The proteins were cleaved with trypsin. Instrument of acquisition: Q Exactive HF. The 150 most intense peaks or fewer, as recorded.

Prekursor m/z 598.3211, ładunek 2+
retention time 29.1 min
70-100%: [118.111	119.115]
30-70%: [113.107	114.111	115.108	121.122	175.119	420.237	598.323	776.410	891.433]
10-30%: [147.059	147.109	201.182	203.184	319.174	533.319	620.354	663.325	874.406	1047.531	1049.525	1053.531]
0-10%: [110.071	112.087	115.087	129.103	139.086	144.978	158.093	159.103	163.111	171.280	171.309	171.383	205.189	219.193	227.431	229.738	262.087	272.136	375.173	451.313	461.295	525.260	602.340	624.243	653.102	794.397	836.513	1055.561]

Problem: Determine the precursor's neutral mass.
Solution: 1194.628 Da, found by subtracting 1.00728 from the m/z and multiplying the difference by 2.

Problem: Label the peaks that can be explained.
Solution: {"175.119": "y1", "663.325": "y5", "776.410": "y6", "420.237": "b1", "533.319": "b2", "620.354": "b3", "794.397": "b4", "158.093": "y1-NH3", "272.136": "y2-NH3", "602.340": "b3-H2O", "598.323": "precursor^2", "112.087": "Imm-R-NH3", "113.107": "reporter", "114.111": "reporter", "115.108": "reporter", "118.111": "reporter", "119.115": "reporter", "121.122": "reporter"}

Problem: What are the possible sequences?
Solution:
#1 [iTRAQ8plex]-DISC[Propionamide]LNR, 90%

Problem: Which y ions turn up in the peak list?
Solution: y1, y5 and y6.

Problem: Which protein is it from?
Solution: Mitochondrial import inner membrane translocase subunit TIM50 (A0A8C2S4Z7), residues 367 to 373 (other genes whose proteins hold it: 5).

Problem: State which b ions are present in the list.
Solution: b1, b2, b3 and b4.

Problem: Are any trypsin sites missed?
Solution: Missed cleavages: none.